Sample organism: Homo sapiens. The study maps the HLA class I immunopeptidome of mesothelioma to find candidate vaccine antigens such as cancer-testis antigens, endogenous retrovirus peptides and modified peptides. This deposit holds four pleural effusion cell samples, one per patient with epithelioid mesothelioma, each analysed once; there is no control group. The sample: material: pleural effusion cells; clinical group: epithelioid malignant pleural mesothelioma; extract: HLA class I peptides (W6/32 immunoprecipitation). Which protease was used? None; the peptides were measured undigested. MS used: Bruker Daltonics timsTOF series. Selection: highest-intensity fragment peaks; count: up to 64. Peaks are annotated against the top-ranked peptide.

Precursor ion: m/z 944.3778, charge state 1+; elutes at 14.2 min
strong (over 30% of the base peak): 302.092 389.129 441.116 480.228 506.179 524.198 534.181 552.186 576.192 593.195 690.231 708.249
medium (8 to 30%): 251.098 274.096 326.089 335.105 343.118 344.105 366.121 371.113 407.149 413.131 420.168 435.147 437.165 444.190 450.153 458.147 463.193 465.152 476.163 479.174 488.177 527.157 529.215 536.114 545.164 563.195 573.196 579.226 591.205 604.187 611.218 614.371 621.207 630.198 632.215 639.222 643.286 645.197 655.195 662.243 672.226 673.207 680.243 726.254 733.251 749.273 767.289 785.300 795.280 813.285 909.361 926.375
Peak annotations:
| m/z | ion |
|---|---|
| 480.228 | y(5) |
| 643.286 | y(6) |
| 302.092 | b(3) |
| 465.152 | b(4) |
| 552.186 | b(5) |
| 639.222 | b(6) |
| 726.254 | b(7) |
| 813.285 | b(8) |
| 534.181 | b(5)-H2O |
| 621.207 | b(6)-H2O |
| 708.249 | b(7)-H2O |
| 795.280 | b(8)-H2O |
| 274.096 | a(3) |
| 437.165 | a(4) |
| 524.198 | a(5) |
| 611.218 | a(6) |
| 926.375 | precursor-H2O |
| 366.121 | int. DYS |
Best candidate: GEDYSSSSL (0.99)
Modified residues: none | Theoretical neutral mass: 943.3771 Da | Precursor error: -6.9 ppm | Cleavages seen: 6 of 8 | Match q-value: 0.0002